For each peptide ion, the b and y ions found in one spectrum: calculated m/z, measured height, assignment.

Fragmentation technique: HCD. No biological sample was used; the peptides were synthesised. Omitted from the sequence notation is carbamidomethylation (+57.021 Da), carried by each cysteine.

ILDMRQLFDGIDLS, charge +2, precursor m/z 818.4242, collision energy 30
m=219.134;h=22.0 [y2] m=227.175;h=29.0 [b2] m=334.161;h=5.0 [y3] m=342.202;h=27.0 [b3] m=595.305;h=8.0 [b10 2+] m=619.293;h=6.0 [y6] m=629.344;h=24.0 [b5] m=709.361;h=17.0 [b12 2+]
m=757.403;h=23.0 [b6] m=766.362;h=11.0 [y7] m=870.487;h=60.0 [b7] m=1017.555;h=100.0 [b8] m=1132.582;h=18.0 [b9] m=1189.603;h=41.0 [b10] m=1294.646;h=7.0 [y11] m=1302.688;h=25.0 [b11]
m=1409.673;h=16.0 [y12] m=1417.714;h=49.0 [b12]

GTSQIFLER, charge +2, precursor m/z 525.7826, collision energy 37
m=159.076;h=16.0 [b2] m=175.119;h=30.0 [y1] m=282.661;h=1.0 [y4 2+] m=304.162;h=13.0 [y2] m=374.167;h=2.0 [b4] m=417.246;h=25.0 [y3] m=564.314;h=100.0 [y4] m=677.398;h=67.0 [y5]
m=805.457;h=15.0 [y6] m=892.489;h=25.0 [y7]

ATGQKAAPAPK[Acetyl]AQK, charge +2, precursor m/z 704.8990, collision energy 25
m=147.113;h=4.0 [y1] m=173.092;h=7.0 [b2] m=275.171;h=7.0 [y2] m=346.208;h=12.0 [y3] m=358.172;h=20.0 [b4] m=486.267;h=16.0 [b5] m=526.317;h=11.0 [y10 2+] m=532.298;h=5.0 [b11 2+]
m=557.304;h=33.0 [b6] m=567.817;h=4.0 [b12 2+] m=590.346;h=3.0 [y11 2+] m=613.367;h=33.0 [y5] m=618.857;h=24.0 [y12 2+] m=628.341;h=77.0 [b7] m=631.846;h=7.0 [b13 2+] m=669.380;h=8.0 [y13 2+]
m=684.404;h=3.0 [y6] m=725.394;h=1.0 [b8] m=781.457;h=100.0 [y7] m=796.431;h=29.0 [b9] m=852.494;h=43.0 [y8] m=923.531;h=55.0 [y9] m=1051.626;h=14.0 [y10] m=1063.589;h=9.0 [b11]
m=1134.627;h=10.0 [b12] m=1262.685;h=6.0 [b13]